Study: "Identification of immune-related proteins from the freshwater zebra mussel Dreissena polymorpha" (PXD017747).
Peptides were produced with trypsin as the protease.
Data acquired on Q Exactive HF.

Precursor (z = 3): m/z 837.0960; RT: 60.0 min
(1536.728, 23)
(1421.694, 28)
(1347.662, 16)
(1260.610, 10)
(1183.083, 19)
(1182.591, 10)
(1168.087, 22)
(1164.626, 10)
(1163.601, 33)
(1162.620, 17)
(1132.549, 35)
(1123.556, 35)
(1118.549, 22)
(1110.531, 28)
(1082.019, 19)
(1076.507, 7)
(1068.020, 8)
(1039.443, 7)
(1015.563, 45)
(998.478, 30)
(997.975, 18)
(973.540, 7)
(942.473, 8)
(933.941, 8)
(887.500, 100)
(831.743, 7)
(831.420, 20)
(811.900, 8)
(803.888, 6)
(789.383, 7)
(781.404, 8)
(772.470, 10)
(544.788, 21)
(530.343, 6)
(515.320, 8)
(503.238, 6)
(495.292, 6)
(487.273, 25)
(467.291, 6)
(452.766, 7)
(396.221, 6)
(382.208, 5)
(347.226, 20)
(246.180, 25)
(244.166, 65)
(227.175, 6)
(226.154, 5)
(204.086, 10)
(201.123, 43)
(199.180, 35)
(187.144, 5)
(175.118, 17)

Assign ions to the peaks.
m/z 199.180: a2
m/z 201.123: y4-NH3^2
m/z 227.175: b2
m/z 246.180: y2
m/z 347.226: y3
m/z 487.273: y9^2
m/z 515.320: y5
m/z 530.343: b4
m/z 544.788: y10^2
m/z 772.470: b6
m/z 811.900: y15^2
m/z 831.420: precursor-NH3^3
m/z 887.500: b7
m/z 933.941: b16^2
m/z 973.540: y9
m/z 997.975: b17^2
m/z 998.478: b17^2 isotope
m/z 1015.563: b8
m/z 1082.019: b19^2
m/z 1123.556: b20-H2O^2
m/z 1132.549: b20^2
m/z 1162.620: b9
m/z 1260.610: y12
m/z 1347.662: y13
m/z 1421.694: b12
m/z 1536.728: b13

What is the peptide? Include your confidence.
#1 LIFRLEDQFSGDDSSRQPATVK (confidence 99%)

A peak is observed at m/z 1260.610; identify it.
The ion observed at m/z 1260.610 is y12. It represents the last 12 residues (GDDSSRQPATVK), charge 1+.

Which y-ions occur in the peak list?
y2, y3, y5, y9, y10, y12, y13 and y15.

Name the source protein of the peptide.
NTR domain-containing protein (DPMN_153652, A0A9D4FQB4), residues 564 to 585.